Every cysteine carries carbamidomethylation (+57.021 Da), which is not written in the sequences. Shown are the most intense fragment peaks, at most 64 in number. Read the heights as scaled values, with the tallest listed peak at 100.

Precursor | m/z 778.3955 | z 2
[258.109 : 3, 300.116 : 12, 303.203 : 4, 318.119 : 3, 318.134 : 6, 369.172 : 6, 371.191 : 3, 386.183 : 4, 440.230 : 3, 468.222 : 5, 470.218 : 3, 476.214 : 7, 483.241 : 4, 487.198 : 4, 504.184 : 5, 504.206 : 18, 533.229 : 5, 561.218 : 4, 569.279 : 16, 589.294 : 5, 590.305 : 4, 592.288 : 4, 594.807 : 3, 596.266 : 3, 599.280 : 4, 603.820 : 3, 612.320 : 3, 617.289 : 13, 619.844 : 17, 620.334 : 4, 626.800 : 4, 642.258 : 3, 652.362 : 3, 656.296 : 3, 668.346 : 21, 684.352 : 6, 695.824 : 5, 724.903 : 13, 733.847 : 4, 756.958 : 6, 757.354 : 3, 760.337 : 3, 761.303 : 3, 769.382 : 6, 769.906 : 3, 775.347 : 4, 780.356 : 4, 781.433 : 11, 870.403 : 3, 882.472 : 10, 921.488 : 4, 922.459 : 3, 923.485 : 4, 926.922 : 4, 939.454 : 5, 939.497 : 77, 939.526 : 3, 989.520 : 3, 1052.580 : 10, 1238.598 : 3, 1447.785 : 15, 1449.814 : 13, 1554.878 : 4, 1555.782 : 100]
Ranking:
* TSEWIGTIVEQHR: 50%
* TSEWIGTLVEQHR: 50%
Peak identities (first sequence): 258.11 -> internal-EQ; 300.12 -> b3-H2O; 318.13 -> b3; 440.23 -> y3; 476.21 -> a4; 504.21 -> b4; 569.28 -> y4; 589.29 -> a5; 599.28 -> b5-H2O; 617.29 -> b5; 619.84 -> y10++; 656.30 -> b6-H2O; 668.35 -> y5; 684.35 -> y11++; 757.35 -> b7-H2O; 769.38 -> prec-H2O++; 775.35 -> b7; 781.43 -> y6; 882.47 -> y7; 921.49 -> y8-H2O; 922.46 -> y8-NH3; 939.50 -> y8; 1052.58 -> y9; 1555.78 -> prec

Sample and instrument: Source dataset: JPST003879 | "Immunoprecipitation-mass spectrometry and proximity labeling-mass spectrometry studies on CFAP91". The sample is from Mus musculus. Experimental condition: method: nanoLC-MS/MS, timsTOF Pro. The protein sample was treated with trypsin for digestion.